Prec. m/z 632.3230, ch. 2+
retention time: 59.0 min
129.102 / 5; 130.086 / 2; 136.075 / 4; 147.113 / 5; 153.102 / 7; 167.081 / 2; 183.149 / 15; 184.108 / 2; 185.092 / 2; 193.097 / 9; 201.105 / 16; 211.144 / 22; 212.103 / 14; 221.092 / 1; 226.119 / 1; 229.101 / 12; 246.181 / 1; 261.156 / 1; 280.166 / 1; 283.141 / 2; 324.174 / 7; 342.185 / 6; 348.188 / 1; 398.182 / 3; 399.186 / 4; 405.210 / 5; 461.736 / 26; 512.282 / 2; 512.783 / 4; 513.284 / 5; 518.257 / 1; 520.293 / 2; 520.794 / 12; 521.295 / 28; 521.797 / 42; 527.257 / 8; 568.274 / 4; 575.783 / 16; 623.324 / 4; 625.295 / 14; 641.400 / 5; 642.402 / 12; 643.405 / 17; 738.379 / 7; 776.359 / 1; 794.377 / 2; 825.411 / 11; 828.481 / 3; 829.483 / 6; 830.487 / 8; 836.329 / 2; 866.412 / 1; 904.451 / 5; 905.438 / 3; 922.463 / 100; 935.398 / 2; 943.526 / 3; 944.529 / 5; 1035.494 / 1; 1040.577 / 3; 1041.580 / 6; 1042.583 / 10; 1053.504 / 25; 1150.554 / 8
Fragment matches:
y1 +K: 147.113
y2 +N: 261.156
y3 +S: 348.188
y4 +G: 405.210
y5 +Y: 568.274
y6 +G: 625.295
y7 +I: 738.379
y8 +S: 825.411
y9 +P: 922.463
y9++: 461.736
y10 +M: 1053.504
y10++: 527.257
y11 +P: 1150.554
y11++: 575.783
b2 +LP: 211.144
b3 +M: 342.185
y1-H2O: 129.102
y1-NH3: 130.086
y9-H2O: 904.451
y9-NH3: 905.438
y10-H2O: 1035.494
b3-H2O: 324.174
a2: 183.149
precursor-H2O++: 623.324
internal PS-H2O: 167.081
internal PS: 185.092
internal GY-CO: 193.097
internal PM-CO: 201.105
internal GY: 221.092
internal PM: 229.101
Imm-Y: 136.075
First choice: LPMPSIGYGSNK (very high, 99%)
PTMs: none | Calculated monoisotopic mass: 1262.6329 Da | Precursor mass error: -1.2 ppm | Share of listed intensity explained: 61% | Backbone bonds with an ion: 11 of 11 | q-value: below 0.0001 | Observed mass: 1262.631 Da | Order not fixed by the main ion series: none

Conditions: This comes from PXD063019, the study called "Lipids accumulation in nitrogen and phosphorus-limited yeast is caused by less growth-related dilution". The study covers Yarrowia lipolytica and Rhodotorula toruloides. The sample: strain: IFO0880; material: cells; method: label-free data-dependent acquisition, Orbitrap Fusion Lumos. The enzyme used for digestion was trypsin. The technique used to fragment the peptides was HCD.